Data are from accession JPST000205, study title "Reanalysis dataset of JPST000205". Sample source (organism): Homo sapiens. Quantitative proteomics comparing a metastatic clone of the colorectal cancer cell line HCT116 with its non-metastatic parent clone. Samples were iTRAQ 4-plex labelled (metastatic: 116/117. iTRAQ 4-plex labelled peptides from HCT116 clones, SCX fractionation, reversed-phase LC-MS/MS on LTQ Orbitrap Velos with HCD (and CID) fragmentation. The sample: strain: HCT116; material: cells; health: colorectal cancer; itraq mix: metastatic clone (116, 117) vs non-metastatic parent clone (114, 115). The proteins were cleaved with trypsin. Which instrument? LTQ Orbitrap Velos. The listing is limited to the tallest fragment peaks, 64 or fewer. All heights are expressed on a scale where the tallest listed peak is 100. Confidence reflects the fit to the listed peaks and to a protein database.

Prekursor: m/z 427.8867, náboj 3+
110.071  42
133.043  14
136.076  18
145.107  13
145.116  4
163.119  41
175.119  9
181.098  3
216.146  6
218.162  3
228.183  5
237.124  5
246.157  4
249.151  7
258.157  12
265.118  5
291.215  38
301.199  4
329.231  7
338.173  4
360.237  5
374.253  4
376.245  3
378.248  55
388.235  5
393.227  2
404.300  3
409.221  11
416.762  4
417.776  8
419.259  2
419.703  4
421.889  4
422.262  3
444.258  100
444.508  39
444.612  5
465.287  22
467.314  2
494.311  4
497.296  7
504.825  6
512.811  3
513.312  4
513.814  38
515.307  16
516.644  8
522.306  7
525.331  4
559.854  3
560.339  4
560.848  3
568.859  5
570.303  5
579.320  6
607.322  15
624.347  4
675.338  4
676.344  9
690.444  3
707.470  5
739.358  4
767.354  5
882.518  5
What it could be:
1) (itraq4)-ALDYC(cam)HSK(itraq4) (high)
Modifications: an iTRAQ 4-plex tag on the N-terminus, carbamidomethylation on C5 and an iTRAQ 4-plex tag on K8
Calculated mass: 1280.6427 Da
Precursor mass error: -3.4 ppm
Precursor neutral mass: 1280.638 Da
Stretches of unproven order: none
What each peak is: 291.215 y1; 378.248 y2; 515.307 y3; 258.157 y3^2; 675.338 y4; 338.173 y4^2; 419.703 y5^2; 216.146 b1; 329.231 b2; 444.258 b3; 607.322 b4; 767.354 b5; 360.237 y2-H2O; 497.296 y3-H2O; 249.151 y3-H2O^2; 579.320 a4; 739.358 a5; 421.889 prec-H2O^3; 110.071 Imm-H; 133.043 Imm-C(cam); 136.076 Imm-Y; 145.107 cleaved tag